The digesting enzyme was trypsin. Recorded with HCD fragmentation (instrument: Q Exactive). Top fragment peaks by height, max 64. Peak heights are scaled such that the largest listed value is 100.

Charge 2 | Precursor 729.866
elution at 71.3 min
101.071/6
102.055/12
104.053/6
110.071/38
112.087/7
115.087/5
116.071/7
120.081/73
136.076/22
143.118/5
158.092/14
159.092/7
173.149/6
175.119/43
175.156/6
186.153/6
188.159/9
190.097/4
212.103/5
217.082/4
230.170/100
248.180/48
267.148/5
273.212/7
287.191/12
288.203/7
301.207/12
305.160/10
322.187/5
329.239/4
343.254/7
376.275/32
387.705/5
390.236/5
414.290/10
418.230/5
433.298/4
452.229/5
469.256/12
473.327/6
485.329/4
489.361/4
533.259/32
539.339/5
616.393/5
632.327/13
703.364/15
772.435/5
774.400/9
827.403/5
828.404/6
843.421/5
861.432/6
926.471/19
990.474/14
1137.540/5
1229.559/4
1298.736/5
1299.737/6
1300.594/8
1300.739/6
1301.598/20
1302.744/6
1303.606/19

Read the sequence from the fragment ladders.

The neutral mass calculated from the precursor m/z 729.866 and charge 2+ is 1457.717 Da.

Stepping through the y ions from the C-terminus, beginning from water plus a proton (19.018):
y1 175.119: +156.101 = R
y2 322.187: +147.068 = F
y3 469.256: +147.069 = F
y 827.403: +358.147 = an unread stretch
y 926.471: +99.068 = V
How far from the last y ion to MH+? 532.25 = an unread stretch

b fragments, read from the N-terminus, starting with one proton (1.007):
b1 287.191: +286.184 = G with the terminal +229.16
b2 418.230: +131.039 = M
b3 533.259: +115.029 = D
b4 632.327: +99.068 = V
b5 703.364: +71.037 = A
b6 774.400: +71.036 = A
b7 861.432: +87.032 = S
b8 990.474: +129.042 = E
b9 1137.540: +147.066 = F
Between the last b ion and the whole peptide (MH+ - H2O): 303.17 = a gap that could be F + R

The spectrum is assigned to [+229.1629]-GMDVAASEFFR, calculated mass 1457.718 Da.

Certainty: 99%
Identified fragments: y1 (175.119), y2 (322.187), y3 (469.256), y7 (827.403), y8 (926.471), b1 (287.191), b2 (418.230), b3 (533.259), b4 (632.327), b5 (703.364), b6 (774.400), b7 (861.432), b8 (990.474), b9 (1137.540), y1-NH3 (158.092), y2-NH3 (305.160), y3-NH3 (452.229), b7-H2O (843.421), a2 (390.236), Imm-E (102.055), Imm-M (104.053), Imm-R-NH3 (112.087), Imm-F (120.081), intact tag (230.170)